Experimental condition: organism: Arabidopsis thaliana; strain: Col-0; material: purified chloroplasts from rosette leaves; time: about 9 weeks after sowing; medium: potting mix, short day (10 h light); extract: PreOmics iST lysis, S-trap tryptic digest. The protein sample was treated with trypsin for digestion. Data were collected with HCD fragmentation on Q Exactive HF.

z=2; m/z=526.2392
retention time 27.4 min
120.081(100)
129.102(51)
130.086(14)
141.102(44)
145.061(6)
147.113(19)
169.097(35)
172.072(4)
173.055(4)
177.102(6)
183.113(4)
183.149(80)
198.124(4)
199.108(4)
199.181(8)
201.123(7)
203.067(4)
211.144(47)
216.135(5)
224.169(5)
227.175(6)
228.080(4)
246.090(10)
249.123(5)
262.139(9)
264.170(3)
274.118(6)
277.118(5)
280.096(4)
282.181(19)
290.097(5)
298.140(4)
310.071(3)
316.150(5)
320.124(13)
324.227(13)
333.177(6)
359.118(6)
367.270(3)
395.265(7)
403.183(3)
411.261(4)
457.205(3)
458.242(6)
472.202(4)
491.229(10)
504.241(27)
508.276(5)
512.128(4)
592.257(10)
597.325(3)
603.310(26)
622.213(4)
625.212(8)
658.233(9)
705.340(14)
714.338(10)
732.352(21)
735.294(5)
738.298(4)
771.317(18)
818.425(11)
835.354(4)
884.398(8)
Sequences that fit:
1. DGFEVGNADK	secure
Chemical formula: C44H66N12O18
Calculated mass: 1050.4618 Da
Bonds covered: 7 of 9
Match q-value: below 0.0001
Stretches of unproven order: D1-G2, G6-N7
Peak assignments:
  120.081 F immonium
  129.102 y1-H2O+
  130.086 y1-NH3+
  145.061 a2+
  147.113 y1+
  173.055 b2+
  262.139 y2+
  316.150 y3-NH3+
  320.124 b3+
  333.177 y3+
  504.241 y5+
  603.310 y6+
  714.338 y7-H2O+
  732.352 y7+